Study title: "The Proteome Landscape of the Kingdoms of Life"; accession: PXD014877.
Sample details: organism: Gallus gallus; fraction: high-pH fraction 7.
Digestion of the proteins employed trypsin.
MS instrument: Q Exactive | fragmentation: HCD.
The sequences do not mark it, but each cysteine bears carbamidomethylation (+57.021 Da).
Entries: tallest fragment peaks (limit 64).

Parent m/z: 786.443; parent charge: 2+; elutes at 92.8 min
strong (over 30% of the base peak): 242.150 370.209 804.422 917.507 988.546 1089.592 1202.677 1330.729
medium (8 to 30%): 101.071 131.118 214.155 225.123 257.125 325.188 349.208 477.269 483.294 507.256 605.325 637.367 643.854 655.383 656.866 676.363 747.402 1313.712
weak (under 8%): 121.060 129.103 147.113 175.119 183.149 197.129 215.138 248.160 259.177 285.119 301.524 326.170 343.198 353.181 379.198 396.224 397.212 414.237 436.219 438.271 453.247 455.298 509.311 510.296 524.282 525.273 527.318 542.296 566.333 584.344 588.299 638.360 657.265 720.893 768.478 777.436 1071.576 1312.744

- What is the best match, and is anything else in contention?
  IQQLTALGAAQGATTK
Posterior probability: 99%

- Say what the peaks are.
  804.422 y9 | 1089.592 y12 | 242.150 b2 | 370.209 b3 | 917.507 y10 | 988.546 y11 | 1202.677 y13 | 1330.729 y14 | 676.363 y7 | 747.402 y8 | 477.269 y5 | 257.125 internal QQ | 1313.712 y14-17 | 225.123 b2-17 | 101.071 imm. Q | 605.325 y6 | 214.155 a2 | 655.383 b6 | 349.208 y3 | 656.866 y14-18^2+ | 637.367 b6-18 | 325.188 internal QLT-18 | 483.294 b4 | 353.181 b3-17 | 147.113 y1 | 1071.576 y12-18 | 566.333 b5-18 | 343.198 internal QLT | 197.129 internal LT-18 | 720.893 y15-18^2+ | 129.103 y1-18 | 588.299 y6-17 | 248.160 y2 | 777.436 parent-18^2+ | 584.344 b5 | 455.298 a4 | 215.138 internal LT | 414.237 internal QLTA